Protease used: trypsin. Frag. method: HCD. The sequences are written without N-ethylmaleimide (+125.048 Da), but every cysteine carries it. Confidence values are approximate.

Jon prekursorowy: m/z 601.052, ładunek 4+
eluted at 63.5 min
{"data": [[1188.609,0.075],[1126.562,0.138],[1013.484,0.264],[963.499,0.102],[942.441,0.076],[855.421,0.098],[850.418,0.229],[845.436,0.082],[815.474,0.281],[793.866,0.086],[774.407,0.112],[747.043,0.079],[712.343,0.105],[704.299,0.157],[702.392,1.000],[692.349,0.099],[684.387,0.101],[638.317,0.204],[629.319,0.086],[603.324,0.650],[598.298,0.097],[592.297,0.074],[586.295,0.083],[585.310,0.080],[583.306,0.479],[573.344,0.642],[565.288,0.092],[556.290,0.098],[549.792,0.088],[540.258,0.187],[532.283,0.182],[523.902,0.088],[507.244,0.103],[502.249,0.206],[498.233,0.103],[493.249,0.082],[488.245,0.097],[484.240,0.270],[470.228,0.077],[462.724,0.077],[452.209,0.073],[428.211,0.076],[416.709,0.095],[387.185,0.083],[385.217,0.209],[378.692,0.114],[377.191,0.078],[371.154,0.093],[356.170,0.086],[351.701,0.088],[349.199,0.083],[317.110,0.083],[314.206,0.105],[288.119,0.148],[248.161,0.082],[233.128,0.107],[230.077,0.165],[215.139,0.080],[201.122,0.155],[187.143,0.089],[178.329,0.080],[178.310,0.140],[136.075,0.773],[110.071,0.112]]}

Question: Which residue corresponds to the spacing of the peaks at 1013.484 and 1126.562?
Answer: That is a gap of 113.078, so it matches leucine or isoleucine (L/I) (residue mass 113.084).

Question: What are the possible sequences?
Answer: YPAAHPFASALSGSDNIVAFHTK (confidence 99%)

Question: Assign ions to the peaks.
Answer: imm. H 110.071; imm. Y 136.075; int. LS 201.122; int. DN 230.077; a2 233.128; y2 248.161; int. SDN 317.110; y6 2+ 351.701; int. AFH 356.170; int. PAAH 377.191; y3 385.217; b8 2+ 428.211; b9-H2O 2+ 462.724; b10-H2O 2+ 498.233; b10 2+ 507.244; y4 532.283; b5 540.258; y5-H2O 585.310; y5-NH3 586.295; b12-H2O 2+ 598.298; y5 603.324; y12-H2O 2+ 629.319; y12 2+ 638.317; y6-H2O 684.387; y6 702.392; b16 2+ 793.866; y7 815.474; b17 2+ 850.418; b8 855.421; b9 942.441; b10 1013.484; b11 1126.562; y11 1188.609

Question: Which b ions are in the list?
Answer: b5, b8, b9, b10, b11, b16 and b17.

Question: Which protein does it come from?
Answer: Homoserine dehydrogenase (FGENESH: predicted gene_2.156, A0A0K3CD65, Rhodotorula toruloides), residues 471 to 493; it is shared, with other genes numbering 3.

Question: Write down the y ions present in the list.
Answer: y2, y3, y4, y5, y6, y7, y11 and y12.